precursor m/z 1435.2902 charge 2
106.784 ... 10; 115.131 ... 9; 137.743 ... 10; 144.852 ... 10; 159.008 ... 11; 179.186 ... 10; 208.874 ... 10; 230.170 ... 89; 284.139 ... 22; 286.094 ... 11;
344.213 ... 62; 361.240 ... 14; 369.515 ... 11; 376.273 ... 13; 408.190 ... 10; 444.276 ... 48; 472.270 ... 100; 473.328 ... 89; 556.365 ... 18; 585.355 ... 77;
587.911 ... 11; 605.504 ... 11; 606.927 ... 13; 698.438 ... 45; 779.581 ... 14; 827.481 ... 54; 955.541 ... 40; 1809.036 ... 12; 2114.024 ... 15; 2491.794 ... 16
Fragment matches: y1 +K[TMT6plex] at 376.273 | y2 +P at 473.328 | b1 +[TMT6plex]-N at 344.213 | b2 +Q at 472.270 | b3 +L at 585.355 | b4 +L at 698.438 | b5 +E at 827.481 | b6 +Q at 955.541 | y3-64 at 556.365 | a2 at 444.276 | internal PW at 284.139 | intact tag at 230.170
Matches:
1. [TMT6plex]-NQLLEQFPGIEPWLNQIM[Oxidation]PK[TMT6plex] (0.90)
Modifications: a TMT 6/10/11-plex tag on the N-terminus, oxidation on M18 and a TMT 6/10/11-plex tag on K20 | Calculated monoisotopic mass: 2868.5614 Da | Share of listed intensity explained: 76% | From protein: Malignant T-cell-amplified sequence 1 (Mcts1, Q9DB27) | Precursor neutral mass: 2868.566 Da | Order taken from the database: F7-M18

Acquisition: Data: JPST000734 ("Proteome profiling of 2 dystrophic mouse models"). The sample was sourced from Mus musculus. Experimental condition: strain: C57BL/6 background; material: tibialis anterior muscle; health: mixed: healthy and Duchenne muscular dystrophy models; multiplexed genotypes: wild type, mdx, mdx52 (3 mice each); fraction: IEF fraction 57. Protein digestion was performed with trypsin. Recorded with HCD fragmentation (instrument: Q Exactive).